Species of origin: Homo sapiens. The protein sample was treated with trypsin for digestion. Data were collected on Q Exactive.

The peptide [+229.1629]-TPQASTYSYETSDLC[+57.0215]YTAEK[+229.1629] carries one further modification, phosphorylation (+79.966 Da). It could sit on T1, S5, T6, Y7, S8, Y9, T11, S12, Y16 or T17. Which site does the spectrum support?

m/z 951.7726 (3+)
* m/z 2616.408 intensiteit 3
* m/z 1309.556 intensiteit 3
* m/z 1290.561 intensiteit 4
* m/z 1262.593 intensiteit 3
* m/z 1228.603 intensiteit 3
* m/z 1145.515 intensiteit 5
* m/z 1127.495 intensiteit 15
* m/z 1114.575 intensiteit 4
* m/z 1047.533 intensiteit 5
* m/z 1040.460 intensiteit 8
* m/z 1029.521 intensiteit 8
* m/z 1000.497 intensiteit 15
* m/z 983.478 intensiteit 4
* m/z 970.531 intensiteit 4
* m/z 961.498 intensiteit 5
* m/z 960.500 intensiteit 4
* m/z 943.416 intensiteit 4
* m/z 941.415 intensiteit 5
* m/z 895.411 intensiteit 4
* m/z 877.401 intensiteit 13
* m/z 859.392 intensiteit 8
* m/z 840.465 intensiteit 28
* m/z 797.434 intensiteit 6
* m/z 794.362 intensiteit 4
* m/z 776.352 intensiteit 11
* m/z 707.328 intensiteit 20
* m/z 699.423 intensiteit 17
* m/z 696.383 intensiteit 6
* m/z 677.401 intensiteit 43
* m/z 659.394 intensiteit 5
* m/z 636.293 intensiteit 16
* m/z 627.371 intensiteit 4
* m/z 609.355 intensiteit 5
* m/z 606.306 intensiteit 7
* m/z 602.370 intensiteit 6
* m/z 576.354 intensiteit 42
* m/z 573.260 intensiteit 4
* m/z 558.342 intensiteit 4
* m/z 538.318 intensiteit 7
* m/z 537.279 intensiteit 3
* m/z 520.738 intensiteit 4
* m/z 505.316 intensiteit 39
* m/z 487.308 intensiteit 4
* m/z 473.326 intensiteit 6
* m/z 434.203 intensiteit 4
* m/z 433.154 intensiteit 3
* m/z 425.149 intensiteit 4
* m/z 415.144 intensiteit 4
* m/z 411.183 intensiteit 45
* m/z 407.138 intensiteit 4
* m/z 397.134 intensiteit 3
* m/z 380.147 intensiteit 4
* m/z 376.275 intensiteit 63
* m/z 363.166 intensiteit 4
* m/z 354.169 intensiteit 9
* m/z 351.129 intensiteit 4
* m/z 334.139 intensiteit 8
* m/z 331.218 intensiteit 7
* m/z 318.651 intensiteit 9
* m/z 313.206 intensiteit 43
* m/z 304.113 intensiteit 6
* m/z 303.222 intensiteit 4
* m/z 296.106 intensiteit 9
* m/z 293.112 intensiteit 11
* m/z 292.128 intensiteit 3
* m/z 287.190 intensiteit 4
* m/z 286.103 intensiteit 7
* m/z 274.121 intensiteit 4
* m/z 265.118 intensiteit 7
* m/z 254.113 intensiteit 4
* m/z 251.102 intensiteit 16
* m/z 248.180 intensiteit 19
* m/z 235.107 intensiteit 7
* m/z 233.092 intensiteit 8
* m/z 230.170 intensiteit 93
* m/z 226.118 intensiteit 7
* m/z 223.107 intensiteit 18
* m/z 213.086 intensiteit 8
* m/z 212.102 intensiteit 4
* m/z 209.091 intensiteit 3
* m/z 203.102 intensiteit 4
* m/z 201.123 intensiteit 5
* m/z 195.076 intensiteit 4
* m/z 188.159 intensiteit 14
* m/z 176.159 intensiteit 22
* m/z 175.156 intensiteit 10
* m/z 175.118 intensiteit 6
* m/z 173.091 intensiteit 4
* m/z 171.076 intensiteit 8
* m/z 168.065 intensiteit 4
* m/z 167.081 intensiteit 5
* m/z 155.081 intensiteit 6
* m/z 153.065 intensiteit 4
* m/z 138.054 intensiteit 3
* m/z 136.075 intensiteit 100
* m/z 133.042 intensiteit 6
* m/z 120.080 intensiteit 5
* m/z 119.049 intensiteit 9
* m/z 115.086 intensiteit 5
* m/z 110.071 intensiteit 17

Looking at b(1) at 411.183, b(3) at 636.293 and b(4) at 707.328, the match is with T1, not with S5. T1, not T6, is consistent with b(1) at 411.183, b(3) at 636.293 and b(4) at 707.328. With the modification on T1 there is a fit to b(1) at 411.183, b(3) at 636.293 and b(4) at 707.328; with it on Y7 there is not. T1 bears the modification, and the peptide is [+229.1629]-T[+79.9663]PQASTYSYETSDLC[+57.0215]YTAEK[+229.1629].

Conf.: confident, 99%
Assigned peaks: [(376.275, "y(1) +K[+229.1629]"), (505.316, "y(2) +E"), (576.354, "y(3) +A"), (677.401, "y(4) +T"), (840.465, "y(5) +Y"), (1000.497, "y(6) +C[+57.0215]"), (1228.603, "y(8) +DL"), (411.183, "b(1) +[+229.1629]-T[+79.9663]"), (636.293, "b(3) +PQ"), (707.328, "b(4) +A"), (794.362, "b(5) +S"), (895.411, "b(6) +T"), (487.308, "y(2)-H2O"), (558.342, "y(3)-H2O"), (659.394, "y(4)-H2O"), (538.318, "b(3)-H3PO4"), (609.355, "b(4)-H3PO4"), (696.383, "b(5)-H3PO4"), (776.352, "b(5)-H2O"), (797.434, "b(6)-H3PO4"), (877.401, "b(6)-H2O"), (960.500, "b(7)-H3PO4"), (1040.460, "b(7)-H2O"), (1047.533, "b(8)-H3PO4"), (1127.495, "b(8)-H2O"), (1290.561, "b(9)-H2O"), (155.081, "int TA-H2O"), (173.091, "int TA"), (223.107, "int YS-CO"), (226.118, "int PQ"), (233.092, "int YS-H2O"), (251.102, "int YS"), (265.118, "int TY"), (274.121, "int LC[+57.0215]"), (286.103, "int TSD-H2O"), (293.112, "int YE"), (304.113, "int TSD"), (380.147, "int SYE"), (407.138, "int C[+57.0215]YT-H2O"), (425.149, "int C[+57.0215]YT"), (433.154, "int ETSD"), (133.042, "imm. C(cam)"), (136.075, "imm. Y"), (230.170, "whole tag")]